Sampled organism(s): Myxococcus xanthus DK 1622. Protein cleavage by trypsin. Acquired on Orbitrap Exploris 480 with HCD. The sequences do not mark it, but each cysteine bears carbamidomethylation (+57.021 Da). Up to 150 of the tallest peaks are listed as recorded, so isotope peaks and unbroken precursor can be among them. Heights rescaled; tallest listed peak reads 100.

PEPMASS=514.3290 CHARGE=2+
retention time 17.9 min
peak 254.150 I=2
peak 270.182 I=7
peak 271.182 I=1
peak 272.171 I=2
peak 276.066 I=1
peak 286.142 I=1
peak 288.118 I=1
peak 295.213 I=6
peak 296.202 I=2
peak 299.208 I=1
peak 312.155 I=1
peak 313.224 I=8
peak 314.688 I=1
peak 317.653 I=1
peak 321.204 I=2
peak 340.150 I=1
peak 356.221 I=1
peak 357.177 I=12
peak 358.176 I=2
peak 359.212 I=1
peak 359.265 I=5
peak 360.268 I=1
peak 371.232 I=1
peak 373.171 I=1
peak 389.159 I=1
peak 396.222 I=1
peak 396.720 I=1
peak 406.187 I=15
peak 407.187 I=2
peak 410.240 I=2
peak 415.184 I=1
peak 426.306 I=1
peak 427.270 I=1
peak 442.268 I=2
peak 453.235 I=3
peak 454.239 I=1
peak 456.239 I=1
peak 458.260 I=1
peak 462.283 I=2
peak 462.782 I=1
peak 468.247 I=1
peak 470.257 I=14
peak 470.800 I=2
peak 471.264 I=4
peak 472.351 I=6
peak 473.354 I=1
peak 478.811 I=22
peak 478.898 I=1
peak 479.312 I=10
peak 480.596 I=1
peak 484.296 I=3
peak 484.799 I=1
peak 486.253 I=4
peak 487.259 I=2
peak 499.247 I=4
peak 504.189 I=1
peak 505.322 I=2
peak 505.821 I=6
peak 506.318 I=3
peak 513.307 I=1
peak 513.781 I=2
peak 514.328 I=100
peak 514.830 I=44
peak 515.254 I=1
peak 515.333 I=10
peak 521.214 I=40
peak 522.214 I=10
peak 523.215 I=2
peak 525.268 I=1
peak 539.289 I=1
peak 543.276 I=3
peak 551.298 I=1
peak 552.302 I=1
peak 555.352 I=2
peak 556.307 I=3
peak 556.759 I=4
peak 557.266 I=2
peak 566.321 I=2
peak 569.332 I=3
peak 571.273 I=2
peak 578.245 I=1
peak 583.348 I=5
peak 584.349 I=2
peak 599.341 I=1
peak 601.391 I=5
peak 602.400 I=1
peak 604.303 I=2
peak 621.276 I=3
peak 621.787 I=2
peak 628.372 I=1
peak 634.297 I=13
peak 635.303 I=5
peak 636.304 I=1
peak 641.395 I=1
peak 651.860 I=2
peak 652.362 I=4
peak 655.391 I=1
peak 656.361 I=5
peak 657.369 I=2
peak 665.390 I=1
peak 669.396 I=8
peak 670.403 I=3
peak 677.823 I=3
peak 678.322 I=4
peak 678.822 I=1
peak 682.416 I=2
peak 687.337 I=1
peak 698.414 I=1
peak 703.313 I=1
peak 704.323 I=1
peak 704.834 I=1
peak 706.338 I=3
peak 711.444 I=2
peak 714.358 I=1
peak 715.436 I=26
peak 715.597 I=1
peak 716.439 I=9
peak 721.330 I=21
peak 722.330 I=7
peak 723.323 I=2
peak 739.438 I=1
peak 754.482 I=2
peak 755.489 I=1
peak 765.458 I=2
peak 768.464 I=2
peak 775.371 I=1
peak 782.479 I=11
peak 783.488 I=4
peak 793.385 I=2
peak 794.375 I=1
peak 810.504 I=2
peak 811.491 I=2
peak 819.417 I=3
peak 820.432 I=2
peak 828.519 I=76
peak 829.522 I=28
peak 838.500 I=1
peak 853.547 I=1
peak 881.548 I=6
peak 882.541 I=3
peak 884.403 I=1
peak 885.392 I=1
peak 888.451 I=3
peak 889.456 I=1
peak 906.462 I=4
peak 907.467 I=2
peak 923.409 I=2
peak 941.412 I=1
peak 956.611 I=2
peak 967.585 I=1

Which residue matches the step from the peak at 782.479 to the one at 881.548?
Observed difference: 99.069. Matching residue: valine (V). Residue mass: 99.068.

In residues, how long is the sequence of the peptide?
Number of residues: 9.

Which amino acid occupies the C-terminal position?
Lysine, symbol K.

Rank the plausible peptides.
AKLNELIVK [99%]

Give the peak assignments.
514.328,precursor(2+)
828.519,y_7
514.830,precursor(2+) iso1
829.522,y_7 iso1
715.436,y_6
478.811,y_8(2+)
357.177,int LNE
782.479,b_7
479.312,y_8(2+) iso1
515.333,precursor(2+) iso2
716.439,y_6 iso1
669.396,b_6
313.224,b_3
881.548,b_8
472.351,y_4
295.213,b_3-H2O
505.821,precursor-NH3(2+)
359.265,y_3
601.391,y_5
783.488,b_7 iso1
652.362,b_6-NH3
556.307,b_5
670.403,b_6 iso1
810.504,y_7-H2O
754.482,a_7
505.322,precursor-H2O(2+)
811.491,y_7-NH3
765.458,b_7-NH3
410.240,b_4-NH3
956.611,y_8
356.221,int ELI
853.547,a_8
539.289,b_5-NH3
641.395,a_6
602.400,y_5 iso1
698.414,y_6-NH3
755.489,a_7 iso1
473.354,y_4 iso1
360.268,y_3 iso1
427.270,b_4
Probable co-eluting peptide: IKEDIGYSIDCAR, charge 3, m/z 513.92; its peaks: b_3 371.232, y_3 406.187, b_4 486.253, y_4 521.214, b_5 599.341, y_5 634.297, b_6 656.361, y_6 721.330, b_8 906.462, y_8 941.412